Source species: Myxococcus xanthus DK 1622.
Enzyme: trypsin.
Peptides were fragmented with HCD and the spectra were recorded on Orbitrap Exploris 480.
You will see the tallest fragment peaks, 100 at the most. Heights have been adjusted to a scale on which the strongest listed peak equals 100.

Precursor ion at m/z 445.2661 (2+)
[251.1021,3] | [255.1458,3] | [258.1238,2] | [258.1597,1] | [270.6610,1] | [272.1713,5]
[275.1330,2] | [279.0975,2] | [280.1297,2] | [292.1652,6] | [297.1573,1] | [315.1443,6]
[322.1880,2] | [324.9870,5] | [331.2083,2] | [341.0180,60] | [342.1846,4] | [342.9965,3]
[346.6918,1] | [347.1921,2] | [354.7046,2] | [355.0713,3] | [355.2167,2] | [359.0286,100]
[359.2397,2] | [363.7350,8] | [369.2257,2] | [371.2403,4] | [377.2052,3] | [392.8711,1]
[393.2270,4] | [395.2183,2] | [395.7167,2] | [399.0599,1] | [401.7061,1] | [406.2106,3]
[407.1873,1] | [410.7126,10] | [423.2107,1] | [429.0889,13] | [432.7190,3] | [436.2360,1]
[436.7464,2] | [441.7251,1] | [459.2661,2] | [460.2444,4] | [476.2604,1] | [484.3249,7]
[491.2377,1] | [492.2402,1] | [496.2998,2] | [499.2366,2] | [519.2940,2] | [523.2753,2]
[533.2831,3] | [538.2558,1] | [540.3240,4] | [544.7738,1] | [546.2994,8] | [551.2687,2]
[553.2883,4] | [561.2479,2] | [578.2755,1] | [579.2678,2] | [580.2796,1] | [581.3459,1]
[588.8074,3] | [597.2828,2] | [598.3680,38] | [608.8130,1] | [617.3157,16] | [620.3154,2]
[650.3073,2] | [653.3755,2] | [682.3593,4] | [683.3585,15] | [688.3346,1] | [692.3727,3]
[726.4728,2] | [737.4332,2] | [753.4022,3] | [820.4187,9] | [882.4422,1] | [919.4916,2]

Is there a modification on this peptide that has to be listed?
Modifications to report: none.

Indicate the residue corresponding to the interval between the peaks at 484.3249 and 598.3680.
The gap is 114.0431, which matches asparagine (N), residue mass 114.0429.

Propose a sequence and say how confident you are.
YKNLVPR - 0.99

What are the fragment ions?
598.3680 [y5], 363.7350 [y6(2+)], 484.3249 [y4], 292.1652 [b2], 272.1713 [y2], 371.2403 [y3], 406.2106 [b3], 255.1458 [y2-NH3], 519.2940 [b4], 581.3459 [y5-NH3]
Likely co-fragmented peptide: VGAWVHHSGLNR, charge 3, m/z 444.90; its peaks: 459.2661 [y4], 546.2994 [y5], 683.3585 [y6], 820.4187 [y7], 919.4916 [y8]